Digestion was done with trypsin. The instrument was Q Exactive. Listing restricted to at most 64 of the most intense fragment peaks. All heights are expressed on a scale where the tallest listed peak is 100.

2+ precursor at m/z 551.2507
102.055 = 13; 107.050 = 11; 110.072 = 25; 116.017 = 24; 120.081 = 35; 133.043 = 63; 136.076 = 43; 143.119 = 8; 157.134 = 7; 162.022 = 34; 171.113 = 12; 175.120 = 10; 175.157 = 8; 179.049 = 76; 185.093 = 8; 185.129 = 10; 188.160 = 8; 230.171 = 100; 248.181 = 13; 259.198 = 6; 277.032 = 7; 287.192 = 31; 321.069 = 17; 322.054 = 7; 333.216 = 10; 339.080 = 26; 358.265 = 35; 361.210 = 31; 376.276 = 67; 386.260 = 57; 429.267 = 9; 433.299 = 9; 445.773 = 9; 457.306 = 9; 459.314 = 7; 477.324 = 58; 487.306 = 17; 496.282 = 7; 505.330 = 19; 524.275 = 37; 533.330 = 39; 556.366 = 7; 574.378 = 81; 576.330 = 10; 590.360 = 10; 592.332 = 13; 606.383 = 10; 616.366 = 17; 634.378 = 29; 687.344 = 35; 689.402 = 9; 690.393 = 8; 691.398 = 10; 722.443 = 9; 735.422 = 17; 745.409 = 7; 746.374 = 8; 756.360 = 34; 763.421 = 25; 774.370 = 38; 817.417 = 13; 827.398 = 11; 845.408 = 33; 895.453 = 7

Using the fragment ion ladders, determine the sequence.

The 2+ precursor ion, m/z 551.2507, has neutral mass 1100.487 Da.

Take a proton (1.007) as the start and read the b series from the N-terminus:
b1 287.192: +286.185 = G with the terminal +229.16
b2 386.260: +99.068 = V
b3 533.330: +147.070 = F
b4 634.378: +101.048 = T
b5 763.421: +129.043 = E
Step from the last b ion to MH+ less water: 320.06 = a gap consistent with C(+57.02) + C(+57.02)

So far the sequence reads [TMT6plex]-GVFTE<320.06>, with masses in place of the unread parts.

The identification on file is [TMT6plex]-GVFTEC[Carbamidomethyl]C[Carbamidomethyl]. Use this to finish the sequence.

The gap of 320.06 is C[Carbamidomethyl]C[Carbamidomethyl], calculated 320.061.
The whole peptide comes to 1100.483 Da, against 1100.487 measured.

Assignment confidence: very strong, 99%
Peak identities: 230.171 = whole tag, 179.049 = y1, 133.043 = immonium C(cam), 386.260 = b2, 533.330 = b3, 120.081 = immonium F, 358.265 = a2, 287.192 = b1, 634.378 = b4, 339.080 = y2, 763.421 = b5, 505.330 = a3, 616.366 = b4-H2O, 735.422 = a5, 321.069 = y2-H2O, 102.055 = immonium E, 606.383 = a4, 745.409 = b5-H2O, 259.198 = a1